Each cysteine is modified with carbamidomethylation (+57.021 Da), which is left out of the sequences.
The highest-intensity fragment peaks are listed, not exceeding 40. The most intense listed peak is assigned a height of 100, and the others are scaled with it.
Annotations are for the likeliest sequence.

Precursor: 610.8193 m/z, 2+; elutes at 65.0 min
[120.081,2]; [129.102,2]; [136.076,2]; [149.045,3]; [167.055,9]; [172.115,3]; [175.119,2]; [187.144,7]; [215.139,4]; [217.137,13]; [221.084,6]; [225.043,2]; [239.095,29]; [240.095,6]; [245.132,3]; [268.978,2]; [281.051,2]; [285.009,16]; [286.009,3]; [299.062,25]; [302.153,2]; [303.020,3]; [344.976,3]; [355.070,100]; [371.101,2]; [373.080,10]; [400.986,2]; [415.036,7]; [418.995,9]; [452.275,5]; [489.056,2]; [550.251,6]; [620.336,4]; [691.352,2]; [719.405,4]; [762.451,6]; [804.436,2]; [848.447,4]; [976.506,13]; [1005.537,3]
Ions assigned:
175.12: y1 +R
620.34: y6
719.41: y7 +V
848.45: y8 +E
976.51: y10 +GA
245.13: b2 +MI
302.15: b3 +G
217.14: a2
Likeliest peptide: MIGAEVSSALSR
ID confidence: probable, 90%
PTMs: none; Elemental formula: C50H89N15O18S; Monoisotopic mass: 1219.6231 Da; Error: +0.8 ppm; Bond coverage: 6 of 11; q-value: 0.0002; Species: Phaffia rhodozyma; Order not shown by the fragments: M1-I2, S7-S11

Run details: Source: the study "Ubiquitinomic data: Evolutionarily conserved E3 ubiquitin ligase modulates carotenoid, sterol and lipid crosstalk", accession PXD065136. Sample organism: Phaffia rhodozyma. Sample details: strain: CBS 6938; genotype: wild type; material: cells; time: 12 h culture; extract: K-ε-GG ubiquitin remnant peptide enrichment. The enzyme used for digestion was trypsin. Peptides were fragmented with HCD and the spectra were recorded on Q Exactive HF-X.